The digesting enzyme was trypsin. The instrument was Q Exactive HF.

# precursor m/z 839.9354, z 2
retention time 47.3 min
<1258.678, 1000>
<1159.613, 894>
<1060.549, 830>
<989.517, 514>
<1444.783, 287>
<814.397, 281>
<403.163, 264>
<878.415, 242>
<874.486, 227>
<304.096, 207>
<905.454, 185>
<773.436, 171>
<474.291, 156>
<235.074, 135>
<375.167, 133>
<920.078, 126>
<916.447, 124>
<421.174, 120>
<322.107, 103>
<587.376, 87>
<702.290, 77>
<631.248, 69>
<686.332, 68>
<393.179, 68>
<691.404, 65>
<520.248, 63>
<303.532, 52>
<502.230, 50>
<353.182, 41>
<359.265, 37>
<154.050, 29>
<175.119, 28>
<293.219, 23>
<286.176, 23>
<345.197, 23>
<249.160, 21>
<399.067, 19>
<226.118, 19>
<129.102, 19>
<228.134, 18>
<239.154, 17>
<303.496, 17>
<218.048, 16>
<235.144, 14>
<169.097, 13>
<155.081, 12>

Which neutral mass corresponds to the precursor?
1677.856 Da, which is the difference m/z − 1.00728 multiplied by 2.

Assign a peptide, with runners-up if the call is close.
1) SM[Oxidation]SVVVADTGELDLVK: 0.99

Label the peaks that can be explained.
359.265 [y(3)], 474.291 [y(4)], 587.376 [y(5)], 773.436 [y(7)], 874.486 [y(8)], 989.517 [y(9)], 1060.549 [y(10)], 1159.613 [y(11)], 1258.678 [y(12)], 1444.783 [y(14)], 235.074 [b(2)], 322.107 [b(3)], 421.174 [b(4)], 520.248 [b(5)], 129.102 [y(1)-H2O], 304.096 [b(3)-H2O], 403.163 [b(4)-H2O], 502.230 [b(5)-H2O], 393.179 [a(4)], 286.176 [SVV internal]